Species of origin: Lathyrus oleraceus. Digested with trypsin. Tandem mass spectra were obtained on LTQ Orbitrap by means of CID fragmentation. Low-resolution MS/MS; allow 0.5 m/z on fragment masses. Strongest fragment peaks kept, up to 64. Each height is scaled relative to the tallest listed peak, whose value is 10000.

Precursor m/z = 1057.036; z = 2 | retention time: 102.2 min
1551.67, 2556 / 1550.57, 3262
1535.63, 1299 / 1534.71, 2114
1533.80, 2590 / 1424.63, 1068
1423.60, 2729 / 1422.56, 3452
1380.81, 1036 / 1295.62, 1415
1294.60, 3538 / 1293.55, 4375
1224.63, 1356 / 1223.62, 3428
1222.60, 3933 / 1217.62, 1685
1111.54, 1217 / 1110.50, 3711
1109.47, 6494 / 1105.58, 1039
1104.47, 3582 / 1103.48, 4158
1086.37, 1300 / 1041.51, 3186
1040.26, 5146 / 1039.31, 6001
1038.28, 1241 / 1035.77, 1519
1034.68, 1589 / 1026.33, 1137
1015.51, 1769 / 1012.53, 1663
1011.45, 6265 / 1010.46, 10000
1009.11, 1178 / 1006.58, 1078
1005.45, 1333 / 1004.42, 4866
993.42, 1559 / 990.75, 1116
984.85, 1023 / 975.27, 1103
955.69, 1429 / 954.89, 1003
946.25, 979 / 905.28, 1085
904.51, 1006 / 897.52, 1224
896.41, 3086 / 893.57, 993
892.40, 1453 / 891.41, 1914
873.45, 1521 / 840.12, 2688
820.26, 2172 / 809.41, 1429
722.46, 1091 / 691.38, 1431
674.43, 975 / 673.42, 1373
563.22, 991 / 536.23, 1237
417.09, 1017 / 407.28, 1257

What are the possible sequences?
GFTEKQEALVNSSWELFK, probability 99%

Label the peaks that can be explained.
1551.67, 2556 [y13 M+1] / 1550.57, 3262 [y13]
1535.63, 1299 [unknown] / 1534.71, 2114 [unknown]
1533.80, 2590 [unknown] / 1424.63, 1068 [unknown]
1423.60, 2729 [y12 M+1] / 1422.56, 3452 [y12]
1380.81, 1036 [unknown] / 1295.62, 1415 [unknown]
1294.60, 3538 [y11 M+1] / 1293.55, 4375 [y11]
1224.63, 1356 [unknown] / 1223.62, 3428 [y10 M+1]
1222.60, 3933 [y10] / 1217.62, 1685 [b11]
1111.54, 1217 [unknown] / 1110.50, 3711 [y9 M+1]
1109.47, 6494 [y9] / 1105.58, 1039 [unknown]
1104.47, 3582 [b10 M+1] / 1103.48, 4158 [b10]
1086.37, 1300 [b10-NH3] / 1041.51, 3186 [unknown]
1040.26, 5146 [unknown] / 1039.31, 6001 [unknown]
1038.28, 1241 [unknown] / 1035.77, 1519 [unknown]
1034.68, 1589 [unknown] / 1026.33, 1137 [unknown]
1015.51, 1769 [unknown] / 1012.53, 1663 [unknown]
1011.45, 6265 [y8 M+1] / 1010.46, 10000 [y8]
1009.11, 1178 [unknown] / 1006.58, 1078 [unknown]
1005.45, 1333 [b9 M+1] / 1004.42, 4866 [b9]
993.42, 1559 [y8-NH3] / 990.75, 1116 [unknown]
984.85, 1023 [unknown] / 975.27, 1103 [unknown]
955.69, 1429 [unknown] / 954.89, 1003 [y16++]
946.25, 979 [unknown] / 905.28, 1085 [unknown]
904.51, 1006 [y15++] / 897.52, 1224 [y7 M+1]
896.41, 3086 [y7] / 893.57, 993 [unknown]
892.40, 1453 [unknown] / 891.41, 1914 [b8]
873.45, 1521 [unknown] / 840.12, 2688 [y14++]
820.26, 2172 [b7] / 809.41, 1429 [y6]
722.46, 1091 [unknown] / 691.38, 1431 [b6]
674.43, 975 [unknown] / 673.42, 1373 [unknown]
563.22, 991 [b5] / 536.23, 1237 [y4]
417.09, 1017 [b4-H2O] / 407.28, 1257 [y3]

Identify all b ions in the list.
b5, b6, b7, b8, b9, b10 and b11.